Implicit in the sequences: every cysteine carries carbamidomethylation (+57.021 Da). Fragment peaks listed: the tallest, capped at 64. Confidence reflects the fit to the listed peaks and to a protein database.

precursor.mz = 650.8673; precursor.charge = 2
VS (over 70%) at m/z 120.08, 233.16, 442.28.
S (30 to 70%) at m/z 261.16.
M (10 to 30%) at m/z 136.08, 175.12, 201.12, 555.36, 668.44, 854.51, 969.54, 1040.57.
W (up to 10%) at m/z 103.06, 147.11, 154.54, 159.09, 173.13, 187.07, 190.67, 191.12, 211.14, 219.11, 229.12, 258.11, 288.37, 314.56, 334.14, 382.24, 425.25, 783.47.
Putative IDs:
- LFADADLIPLGR (confidence 99%)
Modified residues: none
Calculated mass: 1299.7187 Da
Mass error: +1.0 ppm
Explained intensity: 89%
Bond coverage: 8 of 11
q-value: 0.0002
Protein: Ferrochelatase (SMACR_00926, A0A8S8ZUQ3)
Protein positions: 74-85
Organism: Sordaria macrospora
Observed mass: 1299.720 Da
Order not fixed by the main ion series: L1-F2, P9-G11
Identified fragments: 120.08 immonium F; 175.12 y1; 187.07 internal-AD; 191.12 internal-FA-CO; 201.12 internal-DL-CO; 211.14 internal-IP; 219.11 internal-FA; 229.12 internal-DL; 233.16 a2; 258.11 internal-ADA; 261.16 b2; 334.14 internal-FAD; 425.25 y4-NH3; 442.28 y4; 555.36 y5; 668.44 y6; 783.47 y7; 854.51 y8; 969.54 y9; 1040.57 y10

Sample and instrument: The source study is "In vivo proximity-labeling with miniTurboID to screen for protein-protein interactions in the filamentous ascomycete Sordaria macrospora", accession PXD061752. The sample was prepared from Sordaria macrospora. Experimental condition: material: mycelium, biotin affinity-enriched proteins; medium: Biomalt maize medium. The peptides result from digestion with trypsin. Spectra from Q Exactive HF. Processing: isotope clusters collapsed and converted to charge 1; other peaks left as measured.